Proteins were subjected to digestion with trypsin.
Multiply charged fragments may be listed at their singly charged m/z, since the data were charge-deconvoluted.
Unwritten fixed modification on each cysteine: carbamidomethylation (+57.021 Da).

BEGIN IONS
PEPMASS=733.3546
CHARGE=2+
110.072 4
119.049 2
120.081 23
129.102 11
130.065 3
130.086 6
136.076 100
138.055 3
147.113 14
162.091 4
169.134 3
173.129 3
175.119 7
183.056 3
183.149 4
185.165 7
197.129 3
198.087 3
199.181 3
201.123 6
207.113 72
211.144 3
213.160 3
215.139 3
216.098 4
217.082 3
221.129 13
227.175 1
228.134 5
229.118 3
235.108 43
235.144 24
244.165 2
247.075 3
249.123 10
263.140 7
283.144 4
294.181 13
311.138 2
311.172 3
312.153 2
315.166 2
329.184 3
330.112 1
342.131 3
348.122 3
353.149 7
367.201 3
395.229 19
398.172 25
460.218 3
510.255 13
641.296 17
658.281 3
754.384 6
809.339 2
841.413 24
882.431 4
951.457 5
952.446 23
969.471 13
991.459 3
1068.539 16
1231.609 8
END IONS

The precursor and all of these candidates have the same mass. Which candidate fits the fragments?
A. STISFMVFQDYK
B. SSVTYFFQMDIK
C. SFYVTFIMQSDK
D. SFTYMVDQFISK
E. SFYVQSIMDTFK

The answer is SFYVQSIMDTFK, option E. b and y ions matched: 1 for A, 1 for B, 6 for C, 3 for D and 12 for E.

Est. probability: 0.99
Peak labels: {"136.08": "imm Y", "207.11": "a2", "235.11": "b2", "398.17": "b3", "235.14": "internal YV-CO", "841.41": "y7", "120.08": "imm F", "952.45": "y8-NH3", "395.23": "y3", "641.30": "y5", "1068.54": "y9", "147.11": "y1", "294.18": "y2", "510.26": "y4", "969.47": "y8", "221.13": "internal TF-CO", "129.10": "y1-H2O", "249.12": "internal TF", "1231.61": "y10", "263.14": "internal YV", "130.09": "y1-NH3", "201.12": "internal SI", "754.38": "y6", "228.13": "internal VQ", "951.46": "y8-H2O", "216.10": "internal QS", "283.14": "internal FY-CO", "348.12": "internal MDT", "173.13": "internal SI-CO", "198.09": "internal QS-H2O", "329.18": "internal QSI", "247.08": "internal MD", "217.08": "internal DT", "311.17": "internal QSI-H2O", "315.17": "internal VQS", "311.14": "internal FY", "330.11": "internal MDT-H2O"}